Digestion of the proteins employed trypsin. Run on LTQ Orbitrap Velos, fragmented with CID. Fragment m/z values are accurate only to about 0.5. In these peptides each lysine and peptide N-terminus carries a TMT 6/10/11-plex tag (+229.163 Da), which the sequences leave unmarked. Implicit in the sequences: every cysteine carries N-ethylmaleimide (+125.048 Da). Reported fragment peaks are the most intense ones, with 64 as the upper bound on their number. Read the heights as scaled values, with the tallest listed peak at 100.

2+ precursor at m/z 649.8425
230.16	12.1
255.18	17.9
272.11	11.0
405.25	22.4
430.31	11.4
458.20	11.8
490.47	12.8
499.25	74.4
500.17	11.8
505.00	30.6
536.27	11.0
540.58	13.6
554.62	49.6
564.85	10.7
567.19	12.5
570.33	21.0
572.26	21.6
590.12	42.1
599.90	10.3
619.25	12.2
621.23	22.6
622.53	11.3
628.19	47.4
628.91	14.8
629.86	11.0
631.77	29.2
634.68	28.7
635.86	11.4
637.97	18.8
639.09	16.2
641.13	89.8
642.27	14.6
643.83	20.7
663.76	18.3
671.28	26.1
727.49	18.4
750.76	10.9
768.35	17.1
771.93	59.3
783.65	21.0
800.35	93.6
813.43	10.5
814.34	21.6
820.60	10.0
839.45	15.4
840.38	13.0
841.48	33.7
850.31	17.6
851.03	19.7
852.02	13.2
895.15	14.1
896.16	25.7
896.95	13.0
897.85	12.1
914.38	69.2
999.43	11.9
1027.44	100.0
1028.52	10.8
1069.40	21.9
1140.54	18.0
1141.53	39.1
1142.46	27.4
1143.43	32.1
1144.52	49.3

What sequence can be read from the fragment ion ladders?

Precursor at m/z 649.8425 and 2+, hence neutral mass 1297.670 Da.

y series, C-terminal end first, starting from the mass of water plus a proton (19.018):
y2 272.11: +253.09 = maybe P + R; order not shown
y4 499.25: +227.14 = maybe A + R, or L/I + N, or Q + V; order not shown
y5 628.19: +128.94 = E
y6 727.49: +99.30 = V
y7 841.48: +113.99 = N
Mass difference, last y ion to MH+: 457.20 = C(+125.05) with the terminal +229.16

b ions: N-terminus first, starting mass one proton (1.007):
b1 458.20: +457.19 = C(+125.05) with the terminal +229.16
b2 572.26: +114.06 = N
b3 671.28: +99.02 = V
b4 800.35: +129.07 = E
b5 914.38: +114.03 = N
b6 1027.44: +113.06 = L/I
Going from the last b ion to the whole peptide (MH+ minus water): 253.23 = maybe P + R; order not shown

Partial sequence: CNVENL(253.09 Da). L = Leu or Ile.

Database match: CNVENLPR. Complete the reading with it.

- PR: calculated 253.154, observed 253.09
Calculated mass 1297.665 Da; observed 1297.670 Da.

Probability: 99%
Matched peaks: 272.11: y2, 458.20: b1, 499.25: y4, 500.17: y4 iso1, 572.26: b2, 628.19: y5, 641.13: precursor-H2O 2+, 671.28: b3, 727.49: y6, 800.35: b4, 841.48: y7, 914.38: b5, 999.43: a6, 1027.44: b6, 1028.52: b6 iso1